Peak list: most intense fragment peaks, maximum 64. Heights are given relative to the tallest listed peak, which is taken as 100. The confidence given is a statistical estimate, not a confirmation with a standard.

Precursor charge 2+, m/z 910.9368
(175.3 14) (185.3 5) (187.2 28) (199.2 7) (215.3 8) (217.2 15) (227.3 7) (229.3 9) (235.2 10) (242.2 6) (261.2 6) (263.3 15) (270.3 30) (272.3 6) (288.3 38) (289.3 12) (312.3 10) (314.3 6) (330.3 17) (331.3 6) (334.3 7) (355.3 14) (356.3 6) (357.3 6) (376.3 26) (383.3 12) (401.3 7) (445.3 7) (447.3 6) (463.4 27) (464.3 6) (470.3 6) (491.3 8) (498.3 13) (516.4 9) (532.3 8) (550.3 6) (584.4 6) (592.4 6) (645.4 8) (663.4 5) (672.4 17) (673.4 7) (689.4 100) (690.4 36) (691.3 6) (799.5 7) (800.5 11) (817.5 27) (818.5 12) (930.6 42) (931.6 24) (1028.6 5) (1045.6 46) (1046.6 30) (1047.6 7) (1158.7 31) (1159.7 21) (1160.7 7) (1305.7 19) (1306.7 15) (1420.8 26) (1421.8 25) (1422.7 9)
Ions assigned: y1 +R = 175.3 | y2 +N = 289.3 | y3 +S = 376.3 | y4 +S = 463.4 | y5 +E = 592.4 | y6 +P = 689.4 | y7 +Q = 817.5 | y8 +L = 930.6 | y9 +D = 1045.6 | y10 +L = 1158.7 | y11 +F = 1305.7 | y12 +D = 1420.8 | b2 +AD = 187.2 | b3 +T = 288.3 | b4 +I = 401.3 | b5 +D = 516.4 | b6 +F = 663.4 | y2-NH3 = 272.3 | y4-H2O = 445.3 | y6-NH3 = 672.4 | y7-H2O = 799.5 | y7-NH3 = 800.5 | y9-NH3 = 1028.6 | b3-H2O = 270.3 | b4-H2O = 383.3 | b5-H2O = 498.3 | b6-H2O = 645.4 | y4 13C = 464.3 | y6-NH3 13C = 673.4 | y6 13C = 690.4 | y7 13C = 818.5 | y8 13C = 931.6 | y9 13C = 1046.6 | y10 13C = 1159.7 | y11 13C = 1306.7 | y12 13C = 1421.8
Interpretation: ADTIDFLDLQPESSNR
Confidence: 99%
Also possible: none close
Modified residues: none
Formula: C77H121N21O30
Intensity explained: 77%
Backbone bonds with an ion: 14 of 15
Organism: Apis mellifera
Precursor neutral mass: 1819.859 Da
Order taken from the database: A1-D2

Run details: The biological material was derived from Apis mellifera. Protease for the digest: trypsin. Fragmentation was carried out by HCD, with Orbitrap Exploris 240 as the instrument. Fragments were measured at unit resolution, so match them within 0.5 m/z.